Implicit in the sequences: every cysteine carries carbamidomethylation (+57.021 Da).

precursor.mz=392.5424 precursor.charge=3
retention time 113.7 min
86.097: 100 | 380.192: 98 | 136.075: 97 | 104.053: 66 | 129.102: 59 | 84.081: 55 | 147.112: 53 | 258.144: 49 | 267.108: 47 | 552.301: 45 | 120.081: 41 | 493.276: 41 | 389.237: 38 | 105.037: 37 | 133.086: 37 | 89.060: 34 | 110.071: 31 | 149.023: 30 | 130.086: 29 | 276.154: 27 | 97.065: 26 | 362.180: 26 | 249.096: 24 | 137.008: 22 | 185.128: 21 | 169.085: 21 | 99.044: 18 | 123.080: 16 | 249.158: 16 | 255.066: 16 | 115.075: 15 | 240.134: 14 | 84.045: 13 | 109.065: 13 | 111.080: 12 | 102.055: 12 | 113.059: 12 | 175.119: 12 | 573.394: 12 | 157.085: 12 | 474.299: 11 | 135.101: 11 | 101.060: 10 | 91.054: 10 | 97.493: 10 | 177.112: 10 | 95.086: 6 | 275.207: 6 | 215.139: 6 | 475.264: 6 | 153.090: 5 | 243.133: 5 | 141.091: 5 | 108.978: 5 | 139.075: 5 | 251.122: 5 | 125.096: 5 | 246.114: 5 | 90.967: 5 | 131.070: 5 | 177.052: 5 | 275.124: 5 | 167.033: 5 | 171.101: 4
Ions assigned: imm E-H2O 84.045 | imm K-NH3 84.081 | imm L/I 86.097 | a_1 102.055 | imm M 104.053 | imm H 110.071 | y_1-H2O 129.102 | y_1-NH3 130.086 | imm Y 136.075 | y_1 147.112 | int(LE-CO) 215.139 | int(LE) 243.133 | b_2-H2O 249.096 | y_2-H2O 258.144 | b_2 267.108 | y_2 276.154 | b_3-H2O 362.180 | b_3 380.192 | y_3 389.237 | b_4-H2O 475.264 | b_4 493.276 | y_4 552.301
Assignment: EHLLMYLEK
ID confidence: 99%
Modifications: none; Elemental formula: C54H86N12O15S; Monoisotopic mass: 1174.6056 Da; Precursor mass error: -0.2 ppm; Share of listed intensity explained: 62%; Precursor neutral mass: 1174.605 Da

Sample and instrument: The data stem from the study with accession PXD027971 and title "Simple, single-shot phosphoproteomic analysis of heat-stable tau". The study's record names Macaca mulatta and Rattus norvegicus. Sample conditions: material: dorsolateral prefrontal cortex; time: 15.5 years of age; age group: young; extract: heat-stable fraction, total lysate (unenriched). The protease used was trypsin. Data were collected on Q Exactive.